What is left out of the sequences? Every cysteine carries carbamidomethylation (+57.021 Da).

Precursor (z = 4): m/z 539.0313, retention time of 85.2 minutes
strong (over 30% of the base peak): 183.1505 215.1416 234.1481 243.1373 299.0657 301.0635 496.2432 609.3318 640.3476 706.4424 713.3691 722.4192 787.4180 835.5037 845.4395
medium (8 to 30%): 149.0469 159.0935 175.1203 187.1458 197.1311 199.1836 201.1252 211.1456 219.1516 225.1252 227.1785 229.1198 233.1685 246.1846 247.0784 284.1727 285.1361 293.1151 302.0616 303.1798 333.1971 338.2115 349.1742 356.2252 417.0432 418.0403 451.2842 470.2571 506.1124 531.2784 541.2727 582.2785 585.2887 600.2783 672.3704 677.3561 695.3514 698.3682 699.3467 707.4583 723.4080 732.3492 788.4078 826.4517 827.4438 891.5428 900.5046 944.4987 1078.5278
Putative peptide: KKYDVDTLDMVFLDHWK
Assignment confidence: 0.90
PTMs: none
Molecular formula: C100H149N23O28S
Error: +13.8 ppm
Matched intensity: 12%
Bonds covered: 7 of 16
Species: Homo sapiens
Order not fixed by the main ion series: K1-D9, W16-K17
Explained peaks: 333.20 -> y2+ +WK, 470.26 -> y3+ +H, 585.29 -> y4+ +D, 698.37 -> y5+ +L, 845.44 -> y6+ +F, 944.50 -> y7+ +V, 1078.53 -> b9+, 827.44 -> y6-H2O+, 732.35 -> b6-NH3+, 159.09 -> immonium W

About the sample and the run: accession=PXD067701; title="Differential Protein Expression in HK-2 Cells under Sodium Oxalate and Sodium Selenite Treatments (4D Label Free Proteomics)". The sample derives from Homo sapiens. Sample details: strain: HK-2; material: cells. The protease used was trypsin. Fragmentation: HCD; instrument: Q Exactive.